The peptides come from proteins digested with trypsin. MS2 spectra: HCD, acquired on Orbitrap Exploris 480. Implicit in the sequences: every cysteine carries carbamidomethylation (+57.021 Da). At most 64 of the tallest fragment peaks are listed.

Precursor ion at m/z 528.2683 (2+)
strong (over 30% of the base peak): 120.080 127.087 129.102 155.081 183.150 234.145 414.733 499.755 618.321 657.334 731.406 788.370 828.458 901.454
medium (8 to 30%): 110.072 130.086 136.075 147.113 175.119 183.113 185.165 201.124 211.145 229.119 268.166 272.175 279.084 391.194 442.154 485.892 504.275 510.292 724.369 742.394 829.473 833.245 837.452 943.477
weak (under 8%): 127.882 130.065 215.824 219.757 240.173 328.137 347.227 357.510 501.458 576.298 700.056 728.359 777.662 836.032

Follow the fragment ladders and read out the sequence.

For precursor m/z 528.2683 and charge 2+: neutral mass 1054.522 Da.

The y-ion series, read from the C-terminus, with a start of 19.018 (water plus a proton):
y1 147.113: +128.095 = K
y2 234.145: +87.032 = S
y3 347.227: +113.082 = L/I
y4 510.292: +163.065 = Y
y5 657.334: +147.042 = M(+15.99)
y6 788.370: +131.036 = M
y7 901.454: +113.084 = L/I
Gap from the last y ion to MH+: 154.08 = a gap that may be G + P (this step gives no order)

b series | from N-terminus | start H+ (1.007):
b2 155.081: +154.074 = a gap that may be G + P (this step gives no order)
b3 268.166: +113.085 = L/I

So far the sequence reads <154.074>LMM(ox)YLSK, with masses in place of the unread parts. L is written for L/I.

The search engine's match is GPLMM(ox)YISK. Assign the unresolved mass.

- GP: calculated 154.074, observed 154.074
Calculated mass 1054.519 Da; observed 1054.522 Da.

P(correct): 98%
Interpreted peaks: 127.087 is a2, 155.081 is b2, 788.370 is y6, 183.150 is internal-PL-CO, 901.454 is y7, 234.145 is y2, 657.334 is y5, 129.102 is y1-H2O, 499.755 is y8^2+, 724.369 is y6-CH4SO, 201.124 is internal-IS, 268.166 is b3, 837.452 is y7-CH4SO, 211.145 is internal-PL, 147.113 is y1, 136.075 is imm. Y, 510.292 is y4, 183.113 is internal-IS-H2O, 279.084 is internal-MM(ox), 130.086 is y1-NH3, 240.173 is a3, 347.227 is y3